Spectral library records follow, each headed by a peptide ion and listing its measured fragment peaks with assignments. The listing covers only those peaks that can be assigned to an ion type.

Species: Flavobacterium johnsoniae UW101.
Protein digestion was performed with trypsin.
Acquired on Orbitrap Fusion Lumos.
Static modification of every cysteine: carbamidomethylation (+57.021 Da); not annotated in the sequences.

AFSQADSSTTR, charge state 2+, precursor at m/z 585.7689
120.080 437 imm(F)
175.118 117 y1
188.102 66 internal SQ-CO
191.117 920 a2
216.097 227 internal SQ
219.112 319 b2
287.133 74 internal SQA
424.197 155 y8-H2O^2
464.245 133 y4
551.276 597 y5
666.302 610 y6
737.339 999 y7
848.375 94 y8-NH3
865.397 225 y8
952.428 849 y9
Probability correct: 0.99

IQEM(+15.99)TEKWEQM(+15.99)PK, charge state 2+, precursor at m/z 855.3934
147.112 181 y1
225.122 268 b2-NH3
226.154 334 y2-H2O
242.148 715 b2
244.164 999 y2
327.201 225 y3-CH4SO
371.190 431 b3
391.198 256 y3
455.259 111 y4-CH4SO
519.257 138 y4
584.302 134 y5-CH4SO
648.300 210 y5
770.380 457 y6-CH4SO
823.396 635 p-CH4SO^2
834.378 368 y6
898.474 289 y7-CH4SO
962.469 227 y7
1027.513 210 y8-CH4SO
1062.478 127 b8
1091.521 122 y8
1128.561 233 y9-CH4SO
1192.558 254 y9
1275.593 239 y10-CH4SO
1402.619 111 b11-CH4SO
1404.635 283 y11-CH4SO
Probability correct: 0.99